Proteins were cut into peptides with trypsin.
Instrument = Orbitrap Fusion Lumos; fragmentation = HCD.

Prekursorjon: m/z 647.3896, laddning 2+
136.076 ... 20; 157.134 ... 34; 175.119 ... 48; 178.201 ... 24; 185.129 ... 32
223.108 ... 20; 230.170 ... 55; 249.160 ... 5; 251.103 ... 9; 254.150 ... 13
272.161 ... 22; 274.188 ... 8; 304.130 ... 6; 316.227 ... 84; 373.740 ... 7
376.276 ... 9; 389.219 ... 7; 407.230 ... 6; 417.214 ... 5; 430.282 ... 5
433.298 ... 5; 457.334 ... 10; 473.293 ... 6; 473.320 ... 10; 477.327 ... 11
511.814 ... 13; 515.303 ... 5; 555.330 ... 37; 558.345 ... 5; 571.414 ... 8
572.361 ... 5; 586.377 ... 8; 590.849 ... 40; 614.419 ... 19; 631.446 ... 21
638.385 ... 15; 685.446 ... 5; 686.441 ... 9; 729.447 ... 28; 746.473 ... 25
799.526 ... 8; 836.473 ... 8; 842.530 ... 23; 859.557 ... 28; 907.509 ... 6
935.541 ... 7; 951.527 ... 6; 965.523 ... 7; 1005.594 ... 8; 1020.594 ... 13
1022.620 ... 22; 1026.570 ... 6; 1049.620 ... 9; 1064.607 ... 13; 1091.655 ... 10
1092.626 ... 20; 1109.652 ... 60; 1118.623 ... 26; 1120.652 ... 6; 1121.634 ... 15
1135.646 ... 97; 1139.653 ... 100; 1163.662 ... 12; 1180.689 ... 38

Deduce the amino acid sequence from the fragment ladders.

Charge 2+ and m/z 647.3896 put the neutral mass of the precursor at 1292.765 Da.

y series, C-terminal residue first, counted from water plus a proton (19.018):
y1 175.119: +156.101 = R
y2 274.188: +99.069 = V
y3 631.446: +357.258 = K(+229.16)
y4 746.473: +115.027 = D
y5 859.557: +113.084 = L/I
y6 1022.620: +163.063 = Y
y7 1109.652: +87.032 = S
y8 1180.689: +71.037 = A
Last y ion to whole peptide (MH+): 113.08 = L/I

The b-ion series, read from the N-terminus, with a start of 1.007 (one proton):
b2 185.129: +184.122 = a gap that could be A + L/I
b3 272.161: +87.032 = S
b? 1020.594: +748.433 = unidentified residues
Step from the final b ion to the whole peptide (MH+ - H2O): 255.17 = a gap that could be R + V

The peptide that matches is LASYLDK[TMT6plex]VR, with a calculated mass of 1292.766 Da. These steps cannot tell L from I.

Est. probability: 99%
Annotated peaks:
imm. Y	136.076
a2	157.134
y1	175.119
b2	185.129
internal SY-CO	223.108
cleaved tag	230.170
internal SY	251.103
b3-H2O	254.150
b3	272.161
y2	274.188
y4^2	373.740
b4-H2O	417.214
y5^2	430.282
internal K[TMT6plex]V	457.334
internal DK[TMT6plex]	473.293
y6^2	511.814
y7^2	555.330
internal DK[TMT6plex]V	572.361
internal LDK[TMT6plex]	586.377
y8^2	590.849
y3-NH3	614.419
y3	631.446
p-H2O^2	638.385
internal LDK[TMT6plex]V	685.446
y4-NH3	729.447
y4	746.473
y5-NH3	842.530
y5	859.557
y6-NH3	1005.594
b7	1020.594
y6	1022.620
y7-NH3	1092.626
y7	1109.652
y8-NH3	1163.662
y8	1180.689